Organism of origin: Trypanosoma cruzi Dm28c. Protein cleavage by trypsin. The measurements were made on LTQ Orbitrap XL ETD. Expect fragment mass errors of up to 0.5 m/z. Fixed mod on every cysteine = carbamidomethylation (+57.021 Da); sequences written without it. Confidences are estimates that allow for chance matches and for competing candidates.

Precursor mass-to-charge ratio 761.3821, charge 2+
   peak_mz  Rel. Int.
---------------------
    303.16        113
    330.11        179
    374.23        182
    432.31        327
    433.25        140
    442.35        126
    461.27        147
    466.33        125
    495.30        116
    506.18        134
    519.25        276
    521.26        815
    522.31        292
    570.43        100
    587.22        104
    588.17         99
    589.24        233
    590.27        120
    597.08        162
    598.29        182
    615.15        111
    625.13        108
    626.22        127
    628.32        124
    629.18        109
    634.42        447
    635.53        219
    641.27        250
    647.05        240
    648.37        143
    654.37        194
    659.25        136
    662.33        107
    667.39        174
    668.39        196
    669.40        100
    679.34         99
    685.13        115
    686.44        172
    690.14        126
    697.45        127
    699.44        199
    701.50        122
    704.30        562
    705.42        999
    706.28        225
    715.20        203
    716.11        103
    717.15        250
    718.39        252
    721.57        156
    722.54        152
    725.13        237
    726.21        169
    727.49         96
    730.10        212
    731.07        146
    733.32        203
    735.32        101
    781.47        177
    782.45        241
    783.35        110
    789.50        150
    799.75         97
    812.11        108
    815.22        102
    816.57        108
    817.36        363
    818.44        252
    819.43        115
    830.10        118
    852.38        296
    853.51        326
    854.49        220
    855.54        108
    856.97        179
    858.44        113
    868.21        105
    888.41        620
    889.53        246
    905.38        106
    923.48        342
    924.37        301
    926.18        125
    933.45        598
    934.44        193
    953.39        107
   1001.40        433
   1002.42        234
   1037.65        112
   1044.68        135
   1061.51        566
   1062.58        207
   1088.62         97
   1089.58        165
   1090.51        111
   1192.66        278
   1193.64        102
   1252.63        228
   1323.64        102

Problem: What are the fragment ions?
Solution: y3 +GAR at 303.16, y4 +A at 374.23, y5 +F at 521.26, y6 +I at 634.42, y7 +A at 705.42, y9 +DI at 933.45, y10 +Q at 1061.51, y11 +M at 1192.66, y12 +M at 1323.64, y12^2+ at 662.33, b3 +[+26.0157]-TAM at 330.11, b4 +M at 461.27, b5 +Q at 589.24, b6 +D at 704.30, b7 +I at 817.36, b8 +A at 888.41, b9 +I at 1001.40, y5 isotope at 522.31, b5 isotope at 590.27, y6 isotope at 635.53, y7 isotope at 706.28, b8 isotope at 889.53, y9 isotope at 934.44, b9 isotope at 1002.42, y10 isotope at 1062.58, y11 isotope at 1193.64

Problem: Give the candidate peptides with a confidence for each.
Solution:
* [+26.0157]-TAMMQDIAIFAGAR (confidence 90%)

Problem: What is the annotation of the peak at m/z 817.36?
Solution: The m/z 817.36 peak is b7, meaning the first 7 residues (TAMMQDI), charge 1+.

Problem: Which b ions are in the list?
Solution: b3, b4, b5, b6, b7, b8 and b9.

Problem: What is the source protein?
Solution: Chaperonin HSP60, mitochondrial (HSP60, Q95046), residues 293 to 306 (shared; other genes: 16).

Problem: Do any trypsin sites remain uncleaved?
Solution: Zero missed sites.